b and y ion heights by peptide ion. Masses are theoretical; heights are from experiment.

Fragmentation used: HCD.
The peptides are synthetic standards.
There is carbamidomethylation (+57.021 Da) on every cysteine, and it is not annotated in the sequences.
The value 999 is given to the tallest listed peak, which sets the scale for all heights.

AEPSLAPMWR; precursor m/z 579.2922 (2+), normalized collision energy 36
175.119 ... 270 y1+
201.087 ... 140 b2+
298.140 ... 20 b3+
361.198 ... 10 y2+
479.252 ... 100 y8++
492.239 ... 10 y3+
589.292 ... 999 y4+
660.329 ... 609 y5+
773.413 ... 559 y6+
860.445 ... 779 y7+
957.497 ... 539 y8+

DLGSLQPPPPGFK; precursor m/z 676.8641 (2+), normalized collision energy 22
229.118 ... 30 b2+
286.140 ... 30 b3+
373.172 ... 80 b4+
448.255 ... 20 y4+
486.256 ... 110 b5+
545.308 ... 30 y5+
562.809 ... 20 y11++
614.314 ... 340 b6+
642.361 ... 60 y6+
711.367 ... 20 b7+
739.414 ... 999 y7+
867.472 ... 150 y8+
905.473 ... 10 b9+
980.556 ... 50 y9+
1067.588 ... 10 y10+
1124.610 ... 30 y11+

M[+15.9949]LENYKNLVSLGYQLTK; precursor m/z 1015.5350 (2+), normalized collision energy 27
248.160 ... 375 y2+
261.127 ... 250 b2+
361.245 ... 375 y3+
390.169 ... 250 b3+
489.303 ... 250 y4+
504.212 ... 125 b4+
667.276 ... 500 b5+
709.388 ... 624 y6+
820.954 ... 250 y14++
822.472 ... 250 y7+
885.475 ... 250 y15++
909.504 ... 999 y8+
1008.572 ... 500 y9+
1022.498 ... 250 b8+
1121.656 ... 125 y10+
1235.699 ... 624 y11+
1321.682 ... 125 b11+
1363.794 ... 375 y12+
1526.858 ... 125 y13+

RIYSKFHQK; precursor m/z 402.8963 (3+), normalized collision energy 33
147.113 ... 450 y1+
270.192 ... 719 b2+
275.171 ... 450 y2+
280.153 ... 210 y4++
412.230 ... 639 y3+
433.256 ... 569 b3+
466.759 ... 999 b7++
520.288 ... 649 b4+
559.299 ... 569 y4+
648.383 ... 549 b5+
795.451 ... 230 b6+

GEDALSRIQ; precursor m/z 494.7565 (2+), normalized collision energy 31
147.076 ... 150 y1+
187.071 ... 549 b2+
260.160 ... 80 y2+
302.098 ... 490 b3+
373.135 ... 110 b4+
416.262 ... 120 y3+
503.294 ... 999 y4+
616.378 ... 769 y5+
687.415 ... 490 y6+
729.353 ... 150 b7+
802.442 ... 829 y7+

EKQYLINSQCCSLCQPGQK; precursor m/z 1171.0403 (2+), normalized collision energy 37
147.113 ... 30 y1+
258.145 ... 250 b2+
275.171 ... 40 y2+
332.193 ... 110 y3+
386.203 ... 220 b3+
429.246 ... 999 y4+
549.267 ... 70 b4+
662.351 ... 110 b5+
717.335 ... 160 y6+
775.435 ... 50 b6+
830.419 ... 50 y7+
917.451 ... 70 y8+
1077.482 ... 40 y9+
1237.512 ... 70 y10+
1452.603 ... 40 y12+
1566.646 ... 100 y13+

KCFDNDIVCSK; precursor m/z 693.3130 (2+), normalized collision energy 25
234.145 ... 250 y2+
289.133 ... 250 b2+
394.175 ... 749 y3+
493.244 ... 250 y4+
551.228 ... 250 b4+
606.328 ... 250 y5+
629.266 ... 500 y10++
835.398 ... 500 y7+
950.425 ... 250 y8+
992.451 ... 500 b8+
1097.493 ... 749 y9+
1257.524 ... 999 y10+

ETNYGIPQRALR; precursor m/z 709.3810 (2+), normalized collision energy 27
175.119 ... 533 y1+
231.098 ... 33 b2+
288.203 ... 44 y2+
345.140 ... 122 b3+
359.240 ... 67 y3+
370.730 ... 100 y6++
427.272 ... 33 y7++
455.783 ... 44 y8++
508.204 ... 33 b4+
537.314 ... 89 y9++
565.225 ... 100 b5+
594.336 ... 89 y10++
644.860 ... 999 y11++
678.309 ... 100 b6+
740.453 ... 266 y6+
910.558 ... 78 y8+
1059.522 ... 55 b9+
1130.559 ... 33 b10+
1243.643 ... 344 b11+

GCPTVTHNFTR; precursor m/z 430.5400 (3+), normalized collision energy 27
175.119 ... 50 y1+
218.059 ... 250 b2+
276.167 ... 20 y2+
337.672 ... 60 y5++
388.196 ... 140 y6++
423.235 ... 40 y3+
437.730 ... 150 y7++
488.254 ... 270 y8++
536.780 ... 999 y9++
537.278 ... 889 y4+
674.337 ... 190 y5+
775.385 ... 310 y6+
874.453 ... 180 y7+
975.501 ... 110 y8+